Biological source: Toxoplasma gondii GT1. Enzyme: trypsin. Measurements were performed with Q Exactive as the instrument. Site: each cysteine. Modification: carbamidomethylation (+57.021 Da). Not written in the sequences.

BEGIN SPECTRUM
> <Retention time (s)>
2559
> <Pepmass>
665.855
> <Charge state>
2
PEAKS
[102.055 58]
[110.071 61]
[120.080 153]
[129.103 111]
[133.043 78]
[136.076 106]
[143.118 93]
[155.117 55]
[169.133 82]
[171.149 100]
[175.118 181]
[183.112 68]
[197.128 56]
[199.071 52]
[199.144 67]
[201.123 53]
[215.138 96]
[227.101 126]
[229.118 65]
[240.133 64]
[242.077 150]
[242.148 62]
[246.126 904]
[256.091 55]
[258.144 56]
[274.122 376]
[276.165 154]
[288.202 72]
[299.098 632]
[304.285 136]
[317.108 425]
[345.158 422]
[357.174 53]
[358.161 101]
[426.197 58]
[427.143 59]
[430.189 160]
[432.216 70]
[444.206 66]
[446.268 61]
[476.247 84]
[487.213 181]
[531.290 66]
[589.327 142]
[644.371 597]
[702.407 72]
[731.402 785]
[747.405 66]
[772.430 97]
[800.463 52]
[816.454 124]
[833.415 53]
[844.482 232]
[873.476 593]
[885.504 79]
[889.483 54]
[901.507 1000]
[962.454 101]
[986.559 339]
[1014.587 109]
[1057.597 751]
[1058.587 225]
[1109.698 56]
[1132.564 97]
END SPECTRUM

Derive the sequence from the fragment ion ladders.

The precursor is at m/z 665.855, its charge is 2+, and its neutral mass is 1329.695 Da.

y series, read from the C-terminus, starting from water plus a proton (19.018):
y1 175.118: +156.100 = R
y2 276.165: +101.047 = T
y4 476.247: +200.082 = tentatively A + E, order unknown
y5 589.327: +113.080 = L/I
y6 702.407: +113.080 = L/I
y7 816.454: +114.047 = N
y8 873.476: +57.022 = G
y9 986.559: +113.083 = L/I
y10 1057.597: +71.038 = A
Gap from the last y ion to MH+: 273.11 = tentatively C(+57.02) + L/I, or S + W, order unknown

b fragments, read from the N-terminus, starting with one proton (1.007):
b2 274.122: +273.115 = tentatively C(+57.02) + L/I, or S + W, order unknown
b3 345.158: +71.036 = A

That gives [gap 273.115]ALGNLL[gap 200.082]TR; these steps do not settle the rest. Each L may be isoleucine.

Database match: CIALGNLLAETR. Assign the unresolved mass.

C[Carbamidomethyl]I accounts for the 273.115 gap (calc. 273.115).
AE accounts for the 200.082 gap (calc. 200.080).
The peptide's calculated mass is 1329.707 Da.

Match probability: 0.90
Assigned peaks:
a2 246.13
y10 1057.60
y8 873.48
b3 345.16
b2 274.12
y9 986.56
y1 175.12
y2 276.17
y5 589.33
y7 816.45
y4 476.25
a1 133.04
y6 702.41
internal-ALG 242.15
imm(E) 102.06